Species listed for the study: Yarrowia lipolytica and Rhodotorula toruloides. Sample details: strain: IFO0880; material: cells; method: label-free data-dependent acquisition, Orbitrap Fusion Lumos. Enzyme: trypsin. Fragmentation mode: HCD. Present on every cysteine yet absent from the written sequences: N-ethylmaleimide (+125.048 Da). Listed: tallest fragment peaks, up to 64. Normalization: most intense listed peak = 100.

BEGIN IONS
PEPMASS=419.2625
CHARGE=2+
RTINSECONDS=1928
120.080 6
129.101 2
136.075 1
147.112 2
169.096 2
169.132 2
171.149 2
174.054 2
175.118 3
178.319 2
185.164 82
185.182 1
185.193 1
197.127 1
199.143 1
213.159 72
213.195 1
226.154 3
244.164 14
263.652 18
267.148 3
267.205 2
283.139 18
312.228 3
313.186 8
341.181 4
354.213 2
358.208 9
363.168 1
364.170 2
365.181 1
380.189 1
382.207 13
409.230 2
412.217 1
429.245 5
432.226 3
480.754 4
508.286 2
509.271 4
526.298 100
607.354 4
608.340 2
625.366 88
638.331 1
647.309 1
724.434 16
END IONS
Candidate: IVVPANPK - very high
Modifications: none | Calculated mass: 836.5120 Da | Mass error: -1.8 ppm | Intensity explained: 91% | Bonds covered: 7 of 7 | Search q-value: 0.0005 | Precursor neutral mass: 836.510 Da
Fragment ions:
m/z 147.11: y1
m/z 244.16: y2
m/z 358.21: y3
m/z 429.25: y4
m/z 526.30: y5
m/z 263.65: y5(2+)
m/z 625.37: y6
m/z 313.19: y6(2+)
m/z 724.43: y7
m/z 213.16: b2
m/z 312.23: b3
m/z 129.10: y1-H2O
m/z 226.15: y2-H2O
m/z 341.18: y3-NH3
m/z 412.22: y4-NH3
m/z 509.27: y5-NH3
m/z 608.34: y6-NH3
m/z 185.16: a2
m/z 169.10: int(PA)
m/z 169.13: int(VP-CO)
m/z 171.15: int(VV-CO)
m/z 197.13: int(VP)
m/z 199.14: int(VV)
m/z 283.14: int(PAN)
m/z 380.19: int(PANP)
m/z 382.21: int(VPAN)